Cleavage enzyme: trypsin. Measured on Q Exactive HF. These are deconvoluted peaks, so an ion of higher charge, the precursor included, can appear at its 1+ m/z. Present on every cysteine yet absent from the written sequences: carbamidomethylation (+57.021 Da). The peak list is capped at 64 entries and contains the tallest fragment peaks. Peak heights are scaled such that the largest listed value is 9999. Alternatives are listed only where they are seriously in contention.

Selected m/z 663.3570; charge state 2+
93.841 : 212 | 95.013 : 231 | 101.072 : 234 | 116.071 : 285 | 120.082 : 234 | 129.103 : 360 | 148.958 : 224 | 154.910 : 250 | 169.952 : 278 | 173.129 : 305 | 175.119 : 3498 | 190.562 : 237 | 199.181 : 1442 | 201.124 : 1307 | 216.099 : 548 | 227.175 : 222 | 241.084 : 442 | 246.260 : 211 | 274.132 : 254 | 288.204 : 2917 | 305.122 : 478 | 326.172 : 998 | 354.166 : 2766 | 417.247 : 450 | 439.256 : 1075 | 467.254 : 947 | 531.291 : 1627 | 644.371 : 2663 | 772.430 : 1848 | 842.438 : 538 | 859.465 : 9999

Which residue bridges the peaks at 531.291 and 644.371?
A gap of 113.080 fits leucine or isoleucine (L/I), residue mass 113.084.

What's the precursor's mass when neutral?
Computed: 1324.699 Da. Method: (m/z − 1.00728) × 2.

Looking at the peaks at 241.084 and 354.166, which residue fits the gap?
The two peaks differ by 113.082; this matches leucine or isoleucine (L/I), residue mass 113.084.

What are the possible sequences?
[Gln->pyro-Glu]-QELISQLNEIR - 0.99

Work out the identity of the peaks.
101.072 is Imm-Q, 173.129 is internal IS-CO, 175.119 is y(1), 199.181 is internal LI-CO, 201.124 is internal IS, 216.099 is internal SQ, 227.175 is internal LI, 241.084 is b(2), 288.204 is y(2), 326.172 is a(3), 354.166 is b(3), 417.247 is y(3), 439.256 is a(4), 467.254 is b(4), 531.291 is y(4), 644.371 is y(5), 772.430 is y(6), 842.438 is y(7)-NH3, 859.465 is y(7)

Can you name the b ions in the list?
b2, b3 and b4.